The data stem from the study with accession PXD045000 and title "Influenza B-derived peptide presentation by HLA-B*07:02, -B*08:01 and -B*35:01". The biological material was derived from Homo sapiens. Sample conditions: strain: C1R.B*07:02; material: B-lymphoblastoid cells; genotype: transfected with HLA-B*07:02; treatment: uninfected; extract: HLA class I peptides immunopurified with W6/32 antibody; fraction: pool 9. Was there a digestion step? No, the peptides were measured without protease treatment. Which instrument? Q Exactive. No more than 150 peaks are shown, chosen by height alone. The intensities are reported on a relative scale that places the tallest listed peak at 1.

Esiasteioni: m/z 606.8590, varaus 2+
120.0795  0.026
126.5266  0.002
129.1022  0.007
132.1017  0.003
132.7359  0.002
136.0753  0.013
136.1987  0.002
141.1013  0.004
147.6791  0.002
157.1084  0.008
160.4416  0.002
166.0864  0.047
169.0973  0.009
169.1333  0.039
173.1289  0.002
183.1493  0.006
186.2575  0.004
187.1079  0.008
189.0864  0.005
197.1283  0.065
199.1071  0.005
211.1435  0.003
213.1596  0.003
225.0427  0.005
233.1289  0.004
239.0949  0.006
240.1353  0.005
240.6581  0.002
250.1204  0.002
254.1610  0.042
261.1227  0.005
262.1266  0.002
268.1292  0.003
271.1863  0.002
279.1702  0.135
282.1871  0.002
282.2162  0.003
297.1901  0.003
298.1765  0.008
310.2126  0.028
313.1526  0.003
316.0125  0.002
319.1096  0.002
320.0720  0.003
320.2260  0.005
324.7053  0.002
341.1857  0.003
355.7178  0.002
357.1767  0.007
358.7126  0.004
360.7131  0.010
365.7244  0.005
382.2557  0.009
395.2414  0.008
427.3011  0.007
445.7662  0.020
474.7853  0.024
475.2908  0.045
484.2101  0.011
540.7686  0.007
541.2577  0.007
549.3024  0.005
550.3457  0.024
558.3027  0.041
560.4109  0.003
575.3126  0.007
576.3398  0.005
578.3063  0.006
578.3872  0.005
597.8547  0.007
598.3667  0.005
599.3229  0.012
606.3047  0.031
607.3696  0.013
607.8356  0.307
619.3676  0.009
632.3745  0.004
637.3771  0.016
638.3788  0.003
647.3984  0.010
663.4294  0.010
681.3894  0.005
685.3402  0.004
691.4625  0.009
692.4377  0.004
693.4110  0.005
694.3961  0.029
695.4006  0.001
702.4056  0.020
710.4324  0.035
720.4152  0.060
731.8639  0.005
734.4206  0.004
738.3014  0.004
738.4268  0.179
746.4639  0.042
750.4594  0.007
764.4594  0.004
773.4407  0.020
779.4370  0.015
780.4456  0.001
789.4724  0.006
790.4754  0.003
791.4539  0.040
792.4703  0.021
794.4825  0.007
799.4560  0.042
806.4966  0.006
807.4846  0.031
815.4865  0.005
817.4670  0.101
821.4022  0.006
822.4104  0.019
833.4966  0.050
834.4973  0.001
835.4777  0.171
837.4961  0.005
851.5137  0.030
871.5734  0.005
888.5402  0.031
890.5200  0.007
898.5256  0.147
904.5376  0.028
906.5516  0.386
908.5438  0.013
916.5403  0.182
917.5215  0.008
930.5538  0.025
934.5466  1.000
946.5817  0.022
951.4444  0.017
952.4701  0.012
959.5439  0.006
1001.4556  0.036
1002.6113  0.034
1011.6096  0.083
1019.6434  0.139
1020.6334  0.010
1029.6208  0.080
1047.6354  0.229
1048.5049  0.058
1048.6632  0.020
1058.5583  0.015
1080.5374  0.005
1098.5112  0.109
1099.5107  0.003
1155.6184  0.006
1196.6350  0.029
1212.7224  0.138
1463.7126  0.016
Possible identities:
  RPKPASTPVIF: 99%
Modified residues: none
Molecular formula: C57H93N15O14
Precursor error: +0.7 ppm
Species: Homo sapiens
Measured neutral mass: 1211.703 Da
Peak identities:
ion	m/z
immonium F	120.0795
int(PA-CO)	141.1013
y(1)	166.0864
int(PA)	169.0973
int(PV-CO)	169.1333
int(ST)	189.0864
int(PV)	197.1283
int(TP)	199.1071
int(VI)	213.1596
b(2)	254.1610
y(2)	279.1702
int(KPA)	297.1901
int(TPV)	298.1765
int(PVI)	310.2126
int(PAST)	357.1767
b(7)-H2O^2	360.7131
b(3)	382.2557
y(4)	475.2908
b(5)	550.3457
y(5)	576.3398
parent-H2O^2	597.8547
b(6)-H2O	619.3676
b(6)	637.3771
b(6) isotope	638.3788
a(7)	710.4324
b(7)-H2O	720.4152
b(7)	738.4268
a(8)	807.4846
b(8)-H2O	817.4670
b(8)	835.4777
a(9)	906.5516
b(9)-H2O	916.5403
b(9)-NH3	917.5215
b(9)	934.5466
b(10)-H2O	1029.6208
b(10)	1047.6354